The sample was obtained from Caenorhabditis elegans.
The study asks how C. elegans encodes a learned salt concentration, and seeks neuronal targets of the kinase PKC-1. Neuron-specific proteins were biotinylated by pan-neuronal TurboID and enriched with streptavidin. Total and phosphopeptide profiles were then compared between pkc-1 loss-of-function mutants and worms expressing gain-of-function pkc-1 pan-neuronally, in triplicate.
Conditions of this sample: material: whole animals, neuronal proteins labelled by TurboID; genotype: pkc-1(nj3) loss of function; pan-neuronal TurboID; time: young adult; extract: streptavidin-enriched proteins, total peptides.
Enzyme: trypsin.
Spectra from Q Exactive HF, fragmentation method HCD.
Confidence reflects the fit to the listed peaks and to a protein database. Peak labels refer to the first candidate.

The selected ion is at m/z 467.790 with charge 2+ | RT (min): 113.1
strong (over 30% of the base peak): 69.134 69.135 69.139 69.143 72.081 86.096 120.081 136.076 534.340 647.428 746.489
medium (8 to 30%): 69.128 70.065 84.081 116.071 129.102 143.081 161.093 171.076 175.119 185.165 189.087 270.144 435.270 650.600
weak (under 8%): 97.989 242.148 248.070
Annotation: y1 +R (175.119), y3 +FL (435.270), y4 +V (534.340), y5 +L (647.428), y6 +V (746.489), b2 +ST (189.087), b2-H2O (171.076), b3-H2O (270.144), a2 (161.093), imm. V (72.081), imm. L/I (86.096), imm. F (120.081)
Candidates, best first:
1. STVLVFLR	almost certain
Intensity explained: 54% | Bond coverage: 5 of 7 | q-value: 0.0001 | Precursor neutral mass: 933.565 Da | Order not fixed by the main ion series: S1-T2, F6-L7